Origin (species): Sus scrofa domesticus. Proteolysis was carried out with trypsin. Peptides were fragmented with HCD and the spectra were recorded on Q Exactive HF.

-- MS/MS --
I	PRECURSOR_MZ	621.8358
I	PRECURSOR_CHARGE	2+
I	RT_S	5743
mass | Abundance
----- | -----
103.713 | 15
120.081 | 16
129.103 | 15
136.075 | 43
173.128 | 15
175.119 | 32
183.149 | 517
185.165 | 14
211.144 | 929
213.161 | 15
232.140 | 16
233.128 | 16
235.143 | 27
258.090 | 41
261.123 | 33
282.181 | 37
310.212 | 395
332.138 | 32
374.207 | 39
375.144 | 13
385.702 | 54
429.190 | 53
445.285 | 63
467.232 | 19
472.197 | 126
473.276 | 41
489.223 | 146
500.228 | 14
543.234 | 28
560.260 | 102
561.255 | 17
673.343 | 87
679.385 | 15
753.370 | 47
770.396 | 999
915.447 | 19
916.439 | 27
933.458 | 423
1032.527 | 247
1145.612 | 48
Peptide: PLVYPLAPC[+57.0215]GR
Est. probability: 99%
Modifications: carbamidomethylation on C9; Chemical formula: C57H91N15O14S; Share of listed intensity explained: 94%; Backbone bonds with an ion: 9 of 10; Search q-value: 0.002; From protein: IgG heavy chain (IGHG, L8B0T7); Peptide ends: one end was not made by the enzyme
Annotated peaks: 175.119 = y1 | 232.140 = y2 | 489.223 = y4 | 560.260 = y5 | 673.343 = y6 | 770.396 = y7 | 385.702 = y7²⁺ | 933.458 = y8 | 467.232 = y8²⁺ | 1032.527 = y9 | 1145.612 = y10 | 211.144 = b2 | 310.212 = b3 | 473.276 = b4 | 375.144 = y3-NH3 | 472.197 = y4-NH3 | 543.234 = y5-NH3 | 753.370 = y7-NH3 | 916.439 = y8-NH3 | 183.149 = a2 | 185.165 = int. LV-CO | 213.161 = int. LV | 233.128 = int. YP-CO | 258.090 = int. PC[+57.0215] | 261.123 = int. YP | 282.181 = int. PLA | 374.207 = int. YPL | 136.075 = immonium Y